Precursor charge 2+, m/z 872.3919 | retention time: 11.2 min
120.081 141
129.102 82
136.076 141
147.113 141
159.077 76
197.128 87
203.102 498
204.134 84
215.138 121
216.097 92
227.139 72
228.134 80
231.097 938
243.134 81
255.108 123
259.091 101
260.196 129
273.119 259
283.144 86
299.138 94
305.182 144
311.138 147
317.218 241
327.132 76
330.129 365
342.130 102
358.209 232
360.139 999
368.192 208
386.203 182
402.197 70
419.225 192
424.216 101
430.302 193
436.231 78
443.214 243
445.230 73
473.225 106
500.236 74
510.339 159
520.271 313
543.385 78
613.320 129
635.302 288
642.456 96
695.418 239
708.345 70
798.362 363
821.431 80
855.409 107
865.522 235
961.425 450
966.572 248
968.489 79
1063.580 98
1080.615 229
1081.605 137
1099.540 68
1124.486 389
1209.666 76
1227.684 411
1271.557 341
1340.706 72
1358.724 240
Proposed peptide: TEEIFYYYDTNTGK 99%
Chemical formula: C80H110N16O28
Theoretical neutral mass: 1742.7675 Da
Explained intensity: 58%
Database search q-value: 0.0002
Precursor neutral mass: 1742.769 Da
Fragment annotation: [(120.081, "F immonium"), (129.102, "y1-H2O"), (136.076, "Y immonium"), (147.113, "y1"), (159.077, "int TG"), (203.102, "a2"), (204.134, "y2"), (215.138, "int EI-CO"), (216.097, "int TN"), (231.097, "b2"), (243.134, "int EI"), (255.108, "int NTG-H2O"), (259.091, "int EE"), (273.119, "int NTG"), (283.144, "int FY-CO"), (299.138, "int YY-CO"), (305.182, "y3"), (311.138, "int FY"), (327.132, "int YY"), (342.130, "b3-H2O"), (360.139, "b3"), (402.197, "y4-NH3"), (419.225, "y4"), (445.230, "a4"), (473.225, "b4"), (520.271, "y5"), (635.302, "y6"), (798.362, "y7"), (961.425, "y8"), (1124.486, "y9"), (1271.557, "y10")]

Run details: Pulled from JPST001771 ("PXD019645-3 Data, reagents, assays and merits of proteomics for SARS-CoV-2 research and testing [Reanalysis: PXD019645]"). Experimental condition: material: cells. Proteins were subjected to digestion with trypsin. Measurements were performed with Orbitrap Fusion Lumos as the instrument.